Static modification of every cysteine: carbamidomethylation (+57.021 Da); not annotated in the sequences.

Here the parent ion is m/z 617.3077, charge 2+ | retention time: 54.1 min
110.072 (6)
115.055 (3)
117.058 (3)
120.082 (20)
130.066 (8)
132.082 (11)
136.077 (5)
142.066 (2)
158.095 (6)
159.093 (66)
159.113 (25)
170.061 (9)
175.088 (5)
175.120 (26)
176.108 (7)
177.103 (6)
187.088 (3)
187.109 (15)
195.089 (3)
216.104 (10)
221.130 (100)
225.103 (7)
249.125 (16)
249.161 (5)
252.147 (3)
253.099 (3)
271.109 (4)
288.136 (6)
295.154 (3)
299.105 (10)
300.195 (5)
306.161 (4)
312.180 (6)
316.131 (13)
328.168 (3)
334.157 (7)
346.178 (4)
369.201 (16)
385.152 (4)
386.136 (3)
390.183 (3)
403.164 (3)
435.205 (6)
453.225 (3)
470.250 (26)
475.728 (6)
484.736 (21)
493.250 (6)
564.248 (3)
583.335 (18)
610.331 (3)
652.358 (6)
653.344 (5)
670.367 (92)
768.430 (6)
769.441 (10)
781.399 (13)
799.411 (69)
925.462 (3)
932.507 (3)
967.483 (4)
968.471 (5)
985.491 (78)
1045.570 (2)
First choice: TFWESLTGHR (almost certain, 99%)
Calculated mass: 1232.5938 Da
Precursor error: +5.7 ppm
Cleavages seen: 8 of 9
Source protein: Centrosomal protein of 76 kDa (CEP76, Q8TAP6)
Position in protein: 421-430
Protein's organism: Homo sapiens
Observed mass: 1232.601 Da
Residues whose order the peaks leave open: T1-F2
Marked peaks:
110.072 (6) (H immonium)
115.055 (3) (?)
117.058 (3) (?)
120.082 (20) (F immonium)
130.066 (8) (?)
132.082 (11) (?)
136.077 (5) (?)
142.066 (2) (?)
158.095 (6) (y1-NH3)
159.093 (66) (W immonium)
159.113 (25) (?)
170.061 (9) (?)
175.088 (5) (?)
175.120 (26) (y1)
176.108 (7) (?)
177.103 (6) (?)
187.088 (3) (?)
187.109 (15) (?)
195.089 (3) (int(GH))
216.104 (10) (?)
221.130 (100) (a2)
225.103 (7) (?)
249.125 (16) (b2)
249.161 (5) (?)
252.147 (3) (?)
253.099 (3) (?)
271.109 (4) (?)
288.136 (6) (int(WE-CO))
295.154 (3) (y2-NH3)
299.105 (10) (?)
300.195 (5) (?)
306.161 (4) (int(FW-CO))
312.180 (6) (y2)
316.131 (13) (int(WE))
328.168 (3) (?)
334.157 (7) (int(FW))
346.178 (4) (?)
369.201 (16) (y3)
385.152 (4) (int(WES-H2O))
386.136 (3) (?)
390.183 (3) (?)
403.164 (3) (int(WES))
435.205 (6) (b3)
453.225 (3) (y4-NH3)
470.250 (26) (y4)
475.728 (6) (?)
484.736 (21) (y8-NH3^2)
493.250 (6) (y8^2)
564.248 (3) (b4)
583.335 (18) (y5)
610.331 (3) (?)
652.358 (6) (y6-H2O)
653.344 (5) (y6-NH3)
670.367 (92) (y6)
768.430 (6) (?)
769.441 (10) (?)
781.399 (13) (y7-H2O)
799.411 (69) (y7)
925.462 (3) (?)
932.507 (3) (?)
967.483 (4) (y8-H2O)
968.471 (5) (y8-NH3)
985.491 (78) (y8)
1045.570 (2) (?)

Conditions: Sample source (organism): Homo sapiens. The data were collected using HCD fragmentation.